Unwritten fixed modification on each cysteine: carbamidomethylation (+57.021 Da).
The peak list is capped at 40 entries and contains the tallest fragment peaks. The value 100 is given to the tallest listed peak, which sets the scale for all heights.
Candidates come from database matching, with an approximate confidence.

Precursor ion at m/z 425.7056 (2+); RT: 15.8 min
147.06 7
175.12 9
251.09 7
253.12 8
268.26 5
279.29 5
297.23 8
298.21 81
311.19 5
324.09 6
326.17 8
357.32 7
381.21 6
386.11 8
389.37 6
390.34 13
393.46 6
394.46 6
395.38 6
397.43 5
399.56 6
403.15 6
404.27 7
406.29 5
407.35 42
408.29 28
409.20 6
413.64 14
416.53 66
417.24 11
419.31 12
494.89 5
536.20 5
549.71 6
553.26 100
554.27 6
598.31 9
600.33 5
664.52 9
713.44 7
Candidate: HDNADLR(+10)
Probability correct: 90%
Other contenders: n/a
Calculated mass: 849.3968 Da
Precursor mass error: -0.2 ppm
Share of listed intensity explained: 51%
Cleavages seen: 3 of 6
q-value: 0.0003
From protein: tRNA uridine 5-carboxymethylaminomethyl modification enzyme MnmG (mnmG, A6QKK1)
Location: 438-444
Protein's organism: Staphylococcus aureus
Peak annotations: 298.21 -> y2, 598.31 -> y5, 713.44 -> y6, 357.32 -> y6(2+), 253.12 -> b2, 553.26 -> b5, 536.20 -> b5-NH3, 416.53 -> precursor-H2O(2+), 554.27 -> b5 iso1

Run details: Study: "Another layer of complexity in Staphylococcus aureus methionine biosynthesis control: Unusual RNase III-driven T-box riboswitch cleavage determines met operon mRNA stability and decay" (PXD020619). Origin (species): Staphylococcus aureus subsp. aureus str. Newman. Digestion: trypsin. Dissociation method: CID. Fragments were measured at unit resolution, so match them within 0.5 m/z.